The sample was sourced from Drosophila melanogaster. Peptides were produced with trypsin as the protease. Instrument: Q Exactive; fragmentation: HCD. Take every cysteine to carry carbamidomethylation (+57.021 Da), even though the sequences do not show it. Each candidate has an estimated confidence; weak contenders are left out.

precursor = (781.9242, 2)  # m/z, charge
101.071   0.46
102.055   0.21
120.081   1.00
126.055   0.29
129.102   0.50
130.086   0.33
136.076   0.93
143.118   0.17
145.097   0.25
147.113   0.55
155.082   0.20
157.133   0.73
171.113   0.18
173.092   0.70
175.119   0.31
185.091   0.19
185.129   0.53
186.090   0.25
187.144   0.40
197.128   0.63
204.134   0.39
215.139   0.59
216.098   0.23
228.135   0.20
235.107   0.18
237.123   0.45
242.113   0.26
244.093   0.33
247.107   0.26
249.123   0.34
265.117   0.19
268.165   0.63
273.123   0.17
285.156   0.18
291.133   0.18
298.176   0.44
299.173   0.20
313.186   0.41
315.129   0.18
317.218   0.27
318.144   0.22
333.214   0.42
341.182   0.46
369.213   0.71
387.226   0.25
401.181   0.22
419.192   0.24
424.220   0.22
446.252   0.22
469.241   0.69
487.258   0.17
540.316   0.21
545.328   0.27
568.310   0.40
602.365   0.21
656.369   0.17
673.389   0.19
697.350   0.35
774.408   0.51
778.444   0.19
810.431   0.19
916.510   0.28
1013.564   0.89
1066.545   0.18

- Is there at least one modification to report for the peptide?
  No, nothing to report.

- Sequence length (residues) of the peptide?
  It contains 15 residues.

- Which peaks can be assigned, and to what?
  imm. Q 101.071, imm. E 102.055, y1-H2O 129.102, y1-NH3 130.086, imm. Y 136.076, a2 145.097, y1 147.113, b2-H2O 155.082, b2 173.092, y2 204.134, internal PSG 242.113, b3-H2O 268.165, internal GVQ 285.156, y3 317.218, internal PSGV 341.182, b4-H2O 369.213, b4 387.226, internal PSGVQ 469.241, y5 545.328, internal PSGVQV 568.310, y6 673.389, y9 916.510, y10 1013.564

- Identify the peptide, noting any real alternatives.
  1) ATITYPSGVQVELGK [confident]

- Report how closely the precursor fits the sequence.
  m/z calculated: 781.9249. Resulting error: -0.8 ppm.

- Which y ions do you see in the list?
  y1, y2, y3, y5, y6, y9 and y10.

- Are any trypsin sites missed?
  No, none.

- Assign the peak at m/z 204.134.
  At m/z 204.134 the ion is y2, which denotes the last 2 residues (GK), charge 1+.